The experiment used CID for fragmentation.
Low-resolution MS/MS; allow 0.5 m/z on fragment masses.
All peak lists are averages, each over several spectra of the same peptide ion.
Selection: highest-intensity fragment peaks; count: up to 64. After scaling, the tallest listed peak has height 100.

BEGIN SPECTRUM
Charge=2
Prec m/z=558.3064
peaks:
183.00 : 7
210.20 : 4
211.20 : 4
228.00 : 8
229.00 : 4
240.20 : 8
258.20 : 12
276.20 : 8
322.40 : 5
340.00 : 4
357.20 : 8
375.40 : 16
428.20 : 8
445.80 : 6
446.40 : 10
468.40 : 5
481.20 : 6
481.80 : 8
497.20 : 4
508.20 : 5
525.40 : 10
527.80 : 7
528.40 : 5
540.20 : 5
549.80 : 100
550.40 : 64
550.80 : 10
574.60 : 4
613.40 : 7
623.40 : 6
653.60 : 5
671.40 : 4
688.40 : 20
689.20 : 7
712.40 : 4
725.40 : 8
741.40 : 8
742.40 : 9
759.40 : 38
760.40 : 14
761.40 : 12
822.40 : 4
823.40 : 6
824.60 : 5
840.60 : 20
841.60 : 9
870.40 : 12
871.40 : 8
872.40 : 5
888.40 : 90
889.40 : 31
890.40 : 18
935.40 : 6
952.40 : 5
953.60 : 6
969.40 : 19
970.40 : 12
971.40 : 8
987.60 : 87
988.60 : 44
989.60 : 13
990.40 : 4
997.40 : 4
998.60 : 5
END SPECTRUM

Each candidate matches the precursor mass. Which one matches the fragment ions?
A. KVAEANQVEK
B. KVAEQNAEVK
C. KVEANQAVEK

C = KVEANQAVEK. Counting the matched b and y ions gives 11 for A, 10 for B and 14 for C.

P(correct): 0.99
Fragment annotation:
mz,ion
549.80,prec-H2O++
888.40,y8
987.60,y9
988.60,y9 13C
759.40,y7
889.40,y8 13C
688.40,y6
840.60,b8
969.40,b9
375.40,y3
760.40,y7 13C
258.20,y2-H2O
970.40,b9 13C
870.40,y8-H2O
446.40,y4
525.40,b5-NH3
742.40,y7-NH3
841.60,b8 13C
228.00,b2
276.20,y2
428.20,b4
357.20,b3
823.40,b8-NH3
952.40,b9-NH3
211.20,b2-NH3
671.40,y6-NH3
210.20,b2-H2O
822.40,b8-H2O